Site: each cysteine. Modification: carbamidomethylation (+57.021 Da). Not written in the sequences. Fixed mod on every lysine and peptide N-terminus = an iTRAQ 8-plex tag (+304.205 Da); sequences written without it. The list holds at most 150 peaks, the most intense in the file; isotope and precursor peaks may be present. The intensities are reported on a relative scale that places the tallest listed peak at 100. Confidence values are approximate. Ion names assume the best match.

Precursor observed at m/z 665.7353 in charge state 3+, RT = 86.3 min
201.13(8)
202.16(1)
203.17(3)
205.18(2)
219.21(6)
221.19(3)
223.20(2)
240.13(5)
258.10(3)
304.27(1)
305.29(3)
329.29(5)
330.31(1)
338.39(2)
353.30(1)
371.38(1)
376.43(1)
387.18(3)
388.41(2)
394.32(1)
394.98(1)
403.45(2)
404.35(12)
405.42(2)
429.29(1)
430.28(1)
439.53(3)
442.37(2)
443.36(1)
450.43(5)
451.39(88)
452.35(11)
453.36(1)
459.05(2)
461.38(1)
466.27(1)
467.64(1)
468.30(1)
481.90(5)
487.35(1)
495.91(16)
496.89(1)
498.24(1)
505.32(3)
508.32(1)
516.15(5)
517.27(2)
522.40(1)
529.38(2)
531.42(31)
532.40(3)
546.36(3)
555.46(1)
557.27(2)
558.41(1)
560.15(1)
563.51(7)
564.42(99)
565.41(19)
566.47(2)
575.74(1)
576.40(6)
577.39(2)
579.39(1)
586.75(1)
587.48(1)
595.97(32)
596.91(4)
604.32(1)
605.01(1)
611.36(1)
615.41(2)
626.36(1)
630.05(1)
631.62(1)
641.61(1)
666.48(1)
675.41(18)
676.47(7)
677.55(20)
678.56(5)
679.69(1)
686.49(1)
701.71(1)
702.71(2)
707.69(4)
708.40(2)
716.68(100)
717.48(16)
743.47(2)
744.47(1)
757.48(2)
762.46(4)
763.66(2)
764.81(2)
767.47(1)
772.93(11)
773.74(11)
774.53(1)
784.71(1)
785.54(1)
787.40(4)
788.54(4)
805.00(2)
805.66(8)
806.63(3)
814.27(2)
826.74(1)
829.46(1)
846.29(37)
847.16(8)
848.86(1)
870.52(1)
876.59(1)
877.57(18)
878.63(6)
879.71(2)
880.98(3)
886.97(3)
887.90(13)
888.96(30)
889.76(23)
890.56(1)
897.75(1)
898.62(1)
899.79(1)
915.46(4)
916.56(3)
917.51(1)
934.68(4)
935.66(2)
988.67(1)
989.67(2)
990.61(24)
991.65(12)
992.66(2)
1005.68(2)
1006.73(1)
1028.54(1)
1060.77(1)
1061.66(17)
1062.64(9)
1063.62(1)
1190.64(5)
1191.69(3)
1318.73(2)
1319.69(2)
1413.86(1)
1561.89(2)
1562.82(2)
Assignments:
  451.39 y1
  564.42 y2
  677.55 y3
  805.66 y4
  403.45 y4++
  934.68 y5
  1005.68 y6
  404.35 b1
  505.32 b2
  576.40 b3
  675.41 b4
  762.46 b5
  877.57 b6
  439.53 b6++
  990.61 b7
  495.91 b7++
  1061.66 b8
  531.42 b8++
  1190.64 b9
  595.97 b9++
  1318.73 b10
  716.68 b11++
  772.93 b12++
  546.36 y2-H2O
  405.42 b1 isotope
  452.35 y1 isotope
  565.41 y2 isotope
  577.39 b3 isotope
  676.47 b4 isotope
  678.56 y3 isotope
  763.66 b5 isotope
  806.63 y4 isotope
  878.63 b6 isotope
  935.66 y5 isotope
  991.65 b7 isotope
  1006.73 y6 isotope
  1062.64 b8 isotope
  1191.69 b9 isotope
  1319.69 b10 isotope
Assignment: VTAVSDIAEQLLK (99%)
Mods: only the fixed ones; Calculated mass: 1994.1873 Da; Precursor error: -1.6 ppm; Matched intensity: 65%; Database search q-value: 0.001; Protein match: Spectrin beta chain, non-erythrocytic 2 (Sptbn2, Q9QWN8); Location: 908-920; Measured neutral mass: 1994.184 Da; Residues whose order the peaks leave open: none

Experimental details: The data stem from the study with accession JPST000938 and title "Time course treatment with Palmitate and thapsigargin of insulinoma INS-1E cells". The specimen is from Rattus rattus. Sample conditions: material: INS-1E insulinoma cells; strain: INS-1E. Digestion was done with trypsin. Fragmentation by CID; spectra measured on LTQ Orbitrap Velos. Fragment masses are of low resolution, good to about 0.5 m/z.